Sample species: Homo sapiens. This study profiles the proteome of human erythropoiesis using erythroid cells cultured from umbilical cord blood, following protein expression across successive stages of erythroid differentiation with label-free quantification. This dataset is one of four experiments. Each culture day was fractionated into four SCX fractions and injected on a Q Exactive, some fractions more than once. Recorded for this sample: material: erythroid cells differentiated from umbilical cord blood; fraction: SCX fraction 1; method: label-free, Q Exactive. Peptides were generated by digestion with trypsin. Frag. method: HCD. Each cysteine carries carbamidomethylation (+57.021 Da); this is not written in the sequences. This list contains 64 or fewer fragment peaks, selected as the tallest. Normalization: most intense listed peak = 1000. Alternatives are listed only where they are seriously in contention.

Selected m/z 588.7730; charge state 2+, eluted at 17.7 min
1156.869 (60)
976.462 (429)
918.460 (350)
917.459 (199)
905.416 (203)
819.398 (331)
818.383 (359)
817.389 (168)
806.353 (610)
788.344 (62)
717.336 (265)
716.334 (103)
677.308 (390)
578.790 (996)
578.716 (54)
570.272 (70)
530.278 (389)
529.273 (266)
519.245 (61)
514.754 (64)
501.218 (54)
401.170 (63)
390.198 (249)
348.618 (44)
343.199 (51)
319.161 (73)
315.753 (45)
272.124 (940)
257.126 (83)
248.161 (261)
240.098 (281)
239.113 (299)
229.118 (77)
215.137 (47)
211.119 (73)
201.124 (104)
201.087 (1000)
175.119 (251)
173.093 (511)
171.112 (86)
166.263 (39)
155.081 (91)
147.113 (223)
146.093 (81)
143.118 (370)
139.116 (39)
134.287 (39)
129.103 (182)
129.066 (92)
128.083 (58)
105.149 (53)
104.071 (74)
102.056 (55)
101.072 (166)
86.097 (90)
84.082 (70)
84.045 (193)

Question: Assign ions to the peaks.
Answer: y1 at 147.113; y3 at 319.161; y4 at 390.198; y5 at 519.245; y7 at 677.308; y8 at 806.353; y9 at 905.416; y10 at 976.462; b2 at 201.087; b3 at 272.124; y1-H2O at 129.103; y8-H2O at 788.344; a2 at 173.093; immonium E-H2O at 84.045; immonium K-NH3 at 84.082; immonium E at 102.056

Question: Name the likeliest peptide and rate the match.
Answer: AEAVESAQ[Deamidated]AGDK
Assignment confidence: very strong

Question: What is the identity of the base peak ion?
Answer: The peak at m/z 201.087 is assigned to b2, which represents the first 2 residues (AE), charge 1+.

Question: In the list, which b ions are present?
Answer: b2 and b3.

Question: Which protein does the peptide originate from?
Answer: DNA replication licensing factor MCM6 (MCM6, Q14566), residues 230 to 241.

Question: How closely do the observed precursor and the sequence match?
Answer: Error in ppm: +0.7 (calculated m/z 588.7726).